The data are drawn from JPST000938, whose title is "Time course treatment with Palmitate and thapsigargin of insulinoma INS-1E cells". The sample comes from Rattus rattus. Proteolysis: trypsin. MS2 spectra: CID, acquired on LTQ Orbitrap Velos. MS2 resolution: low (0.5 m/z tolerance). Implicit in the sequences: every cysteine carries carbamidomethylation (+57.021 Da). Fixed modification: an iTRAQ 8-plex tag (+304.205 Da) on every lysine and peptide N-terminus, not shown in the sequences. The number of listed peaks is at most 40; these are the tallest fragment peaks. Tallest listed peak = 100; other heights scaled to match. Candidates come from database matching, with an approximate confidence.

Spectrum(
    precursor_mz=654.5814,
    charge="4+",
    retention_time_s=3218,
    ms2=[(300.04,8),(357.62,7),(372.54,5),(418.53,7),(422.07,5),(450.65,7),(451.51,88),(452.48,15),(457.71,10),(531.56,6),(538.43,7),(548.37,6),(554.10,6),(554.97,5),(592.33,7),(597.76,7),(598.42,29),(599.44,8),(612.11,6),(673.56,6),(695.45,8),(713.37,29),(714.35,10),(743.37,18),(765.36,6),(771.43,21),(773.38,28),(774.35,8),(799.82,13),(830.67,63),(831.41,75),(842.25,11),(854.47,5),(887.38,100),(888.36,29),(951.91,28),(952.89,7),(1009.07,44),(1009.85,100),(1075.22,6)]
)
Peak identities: y_1 +K (451.51); y_2 +F (598.42); y_3 +D (713.37); y_4 +E (842.25); b_1 +I (418.53); b_3 +EW[Dioxidation] (765.36); b_10^2 (773.38); b_11^2 +D (830.67); b_12^2 +I (887.38); b_13^2 +E (951.91); b_14^2 +D (1009.85); y_3-18 (695.45); y_1 13C (452.48); y_2 13C (599.44); y_3 13C (714.35)
Putative peptide: IEW[Dioxidation]LESHQDADIEDFK
Match confidence: 85%
Formula: C102[13C]14H175N27[15N]2O39 | Monoisotopic mass: 2614.3012 Da | Precursor error: -1.8 ppm | Intensity explained: 62% | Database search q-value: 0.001 | Protein: Endoplasmic reticulum chaperone BiP (Hspa5, P06761) | Precursor neutral mass: 2614.296 Da